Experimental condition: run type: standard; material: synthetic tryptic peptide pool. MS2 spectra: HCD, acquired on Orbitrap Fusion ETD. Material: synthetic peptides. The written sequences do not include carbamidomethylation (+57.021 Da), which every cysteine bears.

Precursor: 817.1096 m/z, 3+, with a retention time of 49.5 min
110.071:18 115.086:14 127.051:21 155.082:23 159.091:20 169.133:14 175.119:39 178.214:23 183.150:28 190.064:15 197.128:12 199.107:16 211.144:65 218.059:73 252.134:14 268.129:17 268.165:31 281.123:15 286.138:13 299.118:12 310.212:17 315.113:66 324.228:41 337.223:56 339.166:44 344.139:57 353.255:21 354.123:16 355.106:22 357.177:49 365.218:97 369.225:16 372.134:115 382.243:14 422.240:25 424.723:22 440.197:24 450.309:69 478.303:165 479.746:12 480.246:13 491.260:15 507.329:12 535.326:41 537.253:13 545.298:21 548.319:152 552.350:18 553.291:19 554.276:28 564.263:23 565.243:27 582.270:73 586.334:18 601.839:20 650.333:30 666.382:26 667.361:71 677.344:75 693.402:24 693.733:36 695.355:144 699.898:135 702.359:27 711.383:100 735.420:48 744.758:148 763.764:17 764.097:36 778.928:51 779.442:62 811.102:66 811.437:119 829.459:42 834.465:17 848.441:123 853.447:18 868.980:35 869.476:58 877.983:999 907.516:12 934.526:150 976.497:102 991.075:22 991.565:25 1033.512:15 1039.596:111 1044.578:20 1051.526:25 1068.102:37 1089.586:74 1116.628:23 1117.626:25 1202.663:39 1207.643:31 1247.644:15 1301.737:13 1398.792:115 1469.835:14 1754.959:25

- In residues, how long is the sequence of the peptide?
  Residues: 22.

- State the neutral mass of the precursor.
  Evaluating 3 × (m/z − 1.00728) gives 2448.307 Da.

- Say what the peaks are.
  877.983 [y15 2+]; 478.303 [internal PGPLL]; 548.319 [y4]; 934.526 [y16 2+]; 744.758 [y20 3+]; 695.355 [b7]; 699.898 [y11 2+]; 848.441 [y6]; 811.437 [precursor-NH3 3+]; 372.134 [b4]; 1398.792 [y11]; 1039.596 [y18 2+]; 976.497 [y7]; 711.383 [y5]; 365.218 [internal PGPL]; 677.344 [b7-H2O]; 1089.586 [y8]; 582.270 [b6]; 218.059 [b2]; 667.361 [a7]; 315.113 [b3]; 811.102 [precursor-H2O 3+]; 211.144 [internal PL]; 779.442 [y13 2+ M+1]; 869.476 [y15-NH3 2+]; 344.139 [a4]; 778.928 [y13 2+]; 357.177 [internal PTSA]; 735.420 [y12 2+]; 829.459 [y14 2+]; 324.228 [internal PLL]; 175.119 [y1]; 1202.663 [y9]; 1068.102 [y19 2+]; 764.097 [y21 3+ M+1]; 868.980 [y15-H2O 2+]; 268.165 [internal GPL]; 183.150 [internal PL-CO]; 554.276 [a6]; 991.565 [y17 2+ M+1]; 1051.526 [b11]; 1754.959 [y15]; 564.263 [b6-H2O]; 1116.628 [y20 2+]; 155.082 [internal GP]; 424.723 [y6 2+]; 991.075 [y17 2+]; 545.298 [y8 2+]; 601.839 [y9 2+]; 553.291 [internal PTSAPV]; 110.071 [immonium H]; 763.764 [y21 3+]; 310.212 [internal PVL]; 268.129 [internal PTS-H2O]; 354.123 [b4-H2O]; 199.107 [internal PT]; 1247.644 [b13]; 190.064 [a2]; 1033.512 [b11-H2O]; 169.133 [internal PV-CO]; 252.134 [internal PGP]; 1469.835 [y12]; 480.246 [y7-NH3 2+]; 286.138 [internal PTS]; 1301.737 [y10]; 197.128 [internal PV]

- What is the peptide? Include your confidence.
  CGPGPLLPTSAPVLLQHYPLYR
Confidence: 99%
Lower-ranked matches: none found